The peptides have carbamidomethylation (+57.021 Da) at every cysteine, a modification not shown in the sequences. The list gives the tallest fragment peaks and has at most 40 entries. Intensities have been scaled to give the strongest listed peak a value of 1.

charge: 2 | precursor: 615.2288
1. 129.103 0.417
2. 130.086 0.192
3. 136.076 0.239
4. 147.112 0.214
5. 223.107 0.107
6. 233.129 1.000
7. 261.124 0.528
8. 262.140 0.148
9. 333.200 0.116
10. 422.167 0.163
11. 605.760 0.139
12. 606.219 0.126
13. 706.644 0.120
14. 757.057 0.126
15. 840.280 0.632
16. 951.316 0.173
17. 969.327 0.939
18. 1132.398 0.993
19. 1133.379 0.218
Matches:
1. PYECEECDK - 0.99
Chemical formula: C49H72N12O21S2
Precursor error: +4.4 ppm
Explained intensity: 87%
Observed mass: 1228.443 Da
What each peak is: a2 233.129, y8 1132.398, y7 969.327, y6 840.280, b2 261.124, y1-18 129.103, imm Y 136.076, y1 147.112, y1-17 130.086, y7-18 951.316, y3 422.167, y2 262.140, parent-18(2+) 606.219

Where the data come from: The specimen is from Homo sapiens. Recorded for this sample: material: colorectal tissue, microdissected cells (FFPE); clinical group: adenoma. The peptides result from digestion with trypsin. Fragmentation method: HCD.